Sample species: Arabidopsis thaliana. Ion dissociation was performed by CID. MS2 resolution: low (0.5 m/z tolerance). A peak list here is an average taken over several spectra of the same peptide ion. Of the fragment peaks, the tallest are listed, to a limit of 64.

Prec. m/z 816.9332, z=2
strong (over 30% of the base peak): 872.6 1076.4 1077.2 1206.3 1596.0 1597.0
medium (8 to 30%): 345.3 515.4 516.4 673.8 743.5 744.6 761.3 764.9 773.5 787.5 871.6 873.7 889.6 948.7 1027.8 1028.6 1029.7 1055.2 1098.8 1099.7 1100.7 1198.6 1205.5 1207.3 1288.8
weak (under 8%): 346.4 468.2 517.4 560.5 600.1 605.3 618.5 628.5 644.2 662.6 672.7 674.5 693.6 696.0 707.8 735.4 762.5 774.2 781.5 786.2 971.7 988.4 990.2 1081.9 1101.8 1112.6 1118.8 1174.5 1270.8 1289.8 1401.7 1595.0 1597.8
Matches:
1) FASEVAGVQ(deam)DLGILGR 0.99
Modified residues: deamidation on Q9 | Molecular formula: C72H117N19O24 | Protein match: NADH dehydrogenase [ubiquinone] iron-sulfur protein 1, mitochondrial (EMB1467, Q9FGI6)
Identified fragments: y3 at 345.3; y5 at 515.4; y6 at 628.5; y8 at 872.6; y9 at 971.7; y10 at 1028.6; y11 at 1099.7; y12^2 at 600.1; b6 at 605.3; b7 at 662.6; b8 at 761.3; b13 at 1288.8; b14 at 1401.7; b7-H2O at 644.2; b10-NH3 at 988.4; b13-H2O at 1270.8; y7 or b8-H2O at 743.5; y8 isotope at 873.7; y10 isotope at 1029.7; y11 isotope at 1100.7; b13 isotope at 1289.8